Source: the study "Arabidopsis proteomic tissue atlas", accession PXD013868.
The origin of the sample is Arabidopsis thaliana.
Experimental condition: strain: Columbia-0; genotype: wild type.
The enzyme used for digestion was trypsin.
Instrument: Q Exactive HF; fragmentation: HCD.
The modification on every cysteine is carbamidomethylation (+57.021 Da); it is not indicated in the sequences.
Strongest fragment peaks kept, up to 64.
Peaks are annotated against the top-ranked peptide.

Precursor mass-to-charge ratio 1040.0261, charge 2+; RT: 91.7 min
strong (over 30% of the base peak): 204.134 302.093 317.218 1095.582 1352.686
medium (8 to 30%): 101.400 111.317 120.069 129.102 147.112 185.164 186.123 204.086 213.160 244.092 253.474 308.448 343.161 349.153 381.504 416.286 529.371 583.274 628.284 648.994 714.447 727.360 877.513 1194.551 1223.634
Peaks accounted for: 147.11 = y1+ +K; 204.13 = y2+ +G; 317.22 = y3+ +L; 416.29 = y4+ +V; 529.37 = y5+ +L; 714.45 = y7+ +GQ; 877.51 = y8+ +Y; 1095.58 = y10+ +SM; 1223.63 = y11+ +Q; 1352.69 = y12+ +E; 213.16 = b2+ +VI; 727.36 = b7+; 129.10 = y1-H2O+; 186.12 = y2-H2O+; 185.16 = a2+; 244.09 = int. NE; 343.16 = int. NEV
Assignment: VIGDNEVEQSMYGQLVLGK
Estimated confidence: 99%
Modified residues: none
Formula: C90H147N23O31S
Monoisotopic mass: 2078.0354 Da
Share of listed intensity explained: 64%
Backbone bonds with an ion: 11 of 18
Order not fixed by the main ion series: V1-I2, G3-V7, S10-M11, G13-Q14